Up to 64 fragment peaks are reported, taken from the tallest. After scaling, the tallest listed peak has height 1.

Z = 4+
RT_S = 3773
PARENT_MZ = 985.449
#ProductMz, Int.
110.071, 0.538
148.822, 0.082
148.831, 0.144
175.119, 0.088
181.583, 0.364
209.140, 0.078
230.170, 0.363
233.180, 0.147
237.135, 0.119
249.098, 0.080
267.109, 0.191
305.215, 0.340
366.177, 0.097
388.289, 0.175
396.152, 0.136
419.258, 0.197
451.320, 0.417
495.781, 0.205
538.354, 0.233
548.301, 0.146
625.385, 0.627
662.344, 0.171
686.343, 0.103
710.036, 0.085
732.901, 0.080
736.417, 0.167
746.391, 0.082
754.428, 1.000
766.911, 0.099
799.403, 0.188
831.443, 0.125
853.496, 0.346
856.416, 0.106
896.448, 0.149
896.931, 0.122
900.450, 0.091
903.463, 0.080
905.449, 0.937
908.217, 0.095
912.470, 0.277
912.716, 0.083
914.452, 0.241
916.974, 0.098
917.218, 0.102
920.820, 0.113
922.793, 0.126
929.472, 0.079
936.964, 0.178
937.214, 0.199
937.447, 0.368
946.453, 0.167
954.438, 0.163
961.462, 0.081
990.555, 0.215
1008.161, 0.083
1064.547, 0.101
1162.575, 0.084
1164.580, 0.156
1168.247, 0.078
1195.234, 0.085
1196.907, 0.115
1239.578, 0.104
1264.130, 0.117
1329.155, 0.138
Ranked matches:
#1 [+304.2071]-NENHTMK[+304.2071]S[+79.9663]QES[+79.9663]S[+79.9663]QVIEEEHVESSK[+304.2071] [0.90]
PTMs: a TMTpro tag on the N-terminus, a TMTpro tag on K7, phosphorylation on S8, phosphorylation on S11, phosphorylation on S12 and a TMTpro tag on K24
Calculated mass: 3937.7665 Da
Intensity explained: 42%
Bonds covered: 11 of 23
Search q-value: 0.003
Taxon: Plasmodium falciparum
Peak identities:
- immonium H, 110.071
- tag ion, 305.215
- internal EHV, 366.177
- internal EEH, 396.152
- b1, 419.258
- y1, 451.320
- y6^2, 495.781
- y2, 538.354
- b2, 548.301
- y3, 625.385
- b3, 662.344
- y4-18, 736.417
- y4, 754.428
- b8-98^2, 766.911
- b4, 799.403
- y5, 853.496
- b5, 900.450
- y6, 990.555

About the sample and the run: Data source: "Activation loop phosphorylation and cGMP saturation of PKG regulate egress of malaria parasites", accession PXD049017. Sample organism: Plasmodium falciparum 3D7. Conditions of this sample: strain: 3D7; material: schizonts; treatment: compound 2 for 2 h then washout for 15 min; extract: phosphopeptides (SMOAC TiO2 and Fe-NTA), high pH reversed-phase fraction; tmt mix: PKG-GFP control, pkg T695A and pkg T695E lines (rapamycin treated), 3 biological x 2 technical replicates; fraction: 4. The proteins had been digested by trypsin. Which instrument and fragmentation? Orbitrap Eclipse and HCD.